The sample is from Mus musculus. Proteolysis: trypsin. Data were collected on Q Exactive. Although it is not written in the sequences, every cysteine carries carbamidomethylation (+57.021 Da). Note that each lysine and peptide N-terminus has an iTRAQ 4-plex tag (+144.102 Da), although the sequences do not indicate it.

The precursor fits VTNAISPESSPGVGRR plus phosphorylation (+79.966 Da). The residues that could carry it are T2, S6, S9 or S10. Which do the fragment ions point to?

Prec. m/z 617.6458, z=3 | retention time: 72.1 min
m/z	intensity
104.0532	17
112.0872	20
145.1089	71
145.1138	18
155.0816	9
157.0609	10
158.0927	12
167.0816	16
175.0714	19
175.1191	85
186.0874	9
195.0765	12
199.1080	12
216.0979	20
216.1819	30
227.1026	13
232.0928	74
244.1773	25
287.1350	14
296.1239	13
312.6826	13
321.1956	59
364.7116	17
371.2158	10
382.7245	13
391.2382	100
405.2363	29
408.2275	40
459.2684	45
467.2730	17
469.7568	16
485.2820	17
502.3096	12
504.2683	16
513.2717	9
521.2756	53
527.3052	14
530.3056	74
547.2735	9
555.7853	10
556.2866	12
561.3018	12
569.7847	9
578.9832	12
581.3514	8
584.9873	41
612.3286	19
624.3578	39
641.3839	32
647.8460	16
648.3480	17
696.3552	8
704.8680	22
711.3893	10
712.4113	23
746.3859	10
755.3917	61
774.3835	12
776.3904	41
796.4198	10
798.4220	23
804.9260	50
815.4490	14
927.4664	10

The location is S6: VTNAIS(+79.97)PESSPGVGRR. On the basis of y8^2+ at 408.2275, y10^2+ at 521.2756 and y8 at 815.4490, the site that fits is S6, not S9. Compatible with b3 at 459.2684 and b4 at 530.3056: S6. Not compatible: T2. Checked against y7^2+ at 364.7116, y8^2+ at 408.2275 and y10^2+ at 521.2756: S6 fits, no fit for S10.

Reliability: very strong, 99%
Ion assignments:
imm. R-NH3	112.0872
intact tag	145.1089
int. PG	155.0816
int. SS-H2O	157.0609
y1-NH3	158.0927
int. SS	175.0714
y1	175.1191
int. NA	186.0874
int. PE-CO	199.1080
int. TN	216.0979
a1	216.1819
int. PE	227.1026
b1	244.1773
int. TNA	287.1350
y6-NH3^2+	312.6826
y6^2+	321.1956
y7^2+	364.7116
y3-NH3	371.2158
y8^2+	408.2275
b3	459.2684
int. PGVGR	467.2730
a4	502.3096
y10^2+	521.2756
y5-NH3	527.3052
b4	530.3056
y11-H3PO4^2+	555.7853
y11-H3PO4^2+ isotope	556.2866
precursor-H3PO4^3+	584.9873
y12-H3PO4^2+	612.3286
y6-NH3	624.3578
y6	641.3839
y13-H3PO4^2+	647.8460
y13-H3PO4^2+ isotope	648.3480
y14-H3PO4^2+	704.8680
y7-NH3	711.3893
b6-H3PO4	712.4113
y15-H3PO4^2+	755.3917
y8-NH3	798.4220
y8	815.4490
y9-NH3	927.4664